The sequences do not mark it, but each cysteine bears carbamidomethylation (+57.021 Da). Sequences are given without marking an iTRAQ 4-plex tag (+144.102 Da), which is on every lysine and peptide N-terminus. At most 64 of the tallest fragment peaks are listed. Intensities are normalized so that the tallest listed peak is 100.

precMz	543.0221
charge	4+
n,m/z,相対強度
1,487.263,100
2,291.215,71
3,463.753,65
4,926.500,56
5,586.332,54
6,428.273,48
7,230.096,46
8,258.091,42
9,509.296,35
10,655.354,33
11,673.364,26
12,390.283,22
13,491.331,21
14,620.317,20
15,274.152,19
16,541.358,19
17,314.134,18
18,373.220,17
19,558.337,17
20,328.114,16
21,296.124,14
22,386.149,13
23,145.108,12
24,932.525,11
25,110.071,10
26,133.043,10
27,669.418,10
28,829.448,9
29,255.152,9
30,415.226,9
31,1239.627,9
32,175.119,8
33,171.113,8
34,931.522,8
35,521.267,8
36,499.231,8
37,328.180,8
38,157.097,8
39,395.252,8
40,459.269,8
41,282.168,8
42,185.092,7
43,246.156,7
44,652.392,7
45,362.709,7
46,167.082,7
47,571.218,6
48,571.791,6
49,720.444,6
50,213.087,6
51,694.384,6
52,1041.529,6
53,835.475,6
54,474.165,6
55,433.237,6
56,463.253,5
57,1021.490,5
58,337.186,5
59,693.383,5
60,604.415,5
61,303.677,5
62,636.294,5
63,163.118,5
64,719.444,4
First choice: EVNVSPCPTDPCQLHK (0.99)
Mods: only the fixed ones
Precursor mass error: -0.2 ppm
From protein: NPC intracellular cholesterol transporter 2 (Npc2, Q9Z0J0)
Protein's organism: Mus musculus
Explained peaks: 291.215 = y1, 428.273 = y2, 541.358 = y3, 669.418 = y4, 829.448 = y5, 415.226 = y5++, 926.500 = y6, 463.753 = y6++, 1041.529 = y7, 521.267 = y7++, 571.791 = y8++, 1239.627 = y9, 620.317 = y9++, 274.152 = b1, 373.220 = b2, 487.263 = b3, 586.332 = b4, 673.364 = b5, 652.392 = y4-NH3, 655.354 = b5-H2O, 246.156 = a1, 459.269 = a3, 558.337 = a4, 157.097 = int SP-CO, 167.082 = int SP-H2O, 185.092 = int SP, 213.087 = int DP, 230.096 = int PC-CO, 258.091 = int PC, 296.124 = int PTD-H2O, 314.134 = int PTD, 386.149 = int PCQ, 474.165 = int CPTD, 499.231 = int PCQL, 571.218 = int PCPTD, 636.294 = int PCQLH, 110.071 = immonium H, 133.043 = immonium C(cam), 145.108 = intact tag

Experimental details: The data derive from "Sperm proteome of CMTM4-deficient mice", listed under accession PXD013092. The specimen is from Mus musculus. Experimental condition: material: sperm; itraq mix: Cmtm4 knockout and wild type. The digest was prepared with trypsin. What were the spectra measured on? Q Exactive.